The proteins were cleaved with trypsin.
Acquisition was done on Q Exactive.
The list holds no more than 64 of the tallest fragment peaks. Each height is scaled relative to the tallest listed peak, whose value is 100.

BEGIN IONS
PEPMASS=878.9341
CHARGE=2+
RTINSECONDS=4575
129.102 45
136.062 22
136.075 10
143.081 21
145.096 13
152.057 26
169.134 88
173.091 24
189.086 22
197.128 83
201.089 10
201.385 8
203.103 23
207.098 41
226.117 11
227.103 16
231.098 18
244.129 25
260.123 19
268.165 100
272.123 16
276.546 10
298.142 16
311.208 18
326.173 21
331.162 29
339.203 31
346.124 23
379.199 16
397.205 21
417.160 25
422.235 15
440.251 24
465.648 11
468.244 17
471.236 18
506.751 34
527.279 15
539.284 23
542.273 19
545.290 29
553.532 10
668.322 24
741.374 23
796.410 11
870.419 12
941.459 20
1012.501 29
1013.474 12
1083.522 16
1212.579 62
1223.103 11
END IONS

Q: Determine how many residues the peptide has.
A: 18 amino acid residues.

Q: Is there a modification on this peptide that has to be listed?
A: No, none to report.

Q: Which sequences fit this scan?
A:
1. TEDAKPVEAAAEPVAATS	0.99

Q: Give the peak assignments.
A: 189.09 -> y2-18; 203.10 -> a2; 207.10 -> y2; 226.12 -> internal AAT-18; 231.10 -> b2; 244.13 -> internal AAT; 260.12 -> y3-18; 268.17 -> internal PVA; 272.12 -> internal EAA; 298.14 -> internal AEP; 326.17 -> internal PVE; 331.16 -> y4-18; 339.20 -> internal PVAA; 346.12 -> b3; 397.21 -> internal PVEA; 417.16 -> b4; 440.25 -> internal PVAAT; 468.24 -> internal PVEAA; 471.24 -> b9^2+; 506.75 -> b10^2+; 527.28 -> y6-18; 539.28 -> internal PVEAAA; 542.27 -> b11^2+; 545.29 -> y6; 741.37 -> b7; 870.42 -> b8; 941.46 -> b9; 1012.50 -> b10; 1083.52 -> b11; 1212.58 -> b12

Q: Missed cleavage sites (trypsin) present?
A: No, none.

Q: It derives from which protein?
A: Conserved lysine-rich protein, putative (AFUA_4G12450, Q4WQD6, Aspergillus fumigatus), residues 297 to 314.

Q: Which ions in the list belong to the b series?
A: b2, b3, b4, b7, b8, b9, b10, b11 and b12.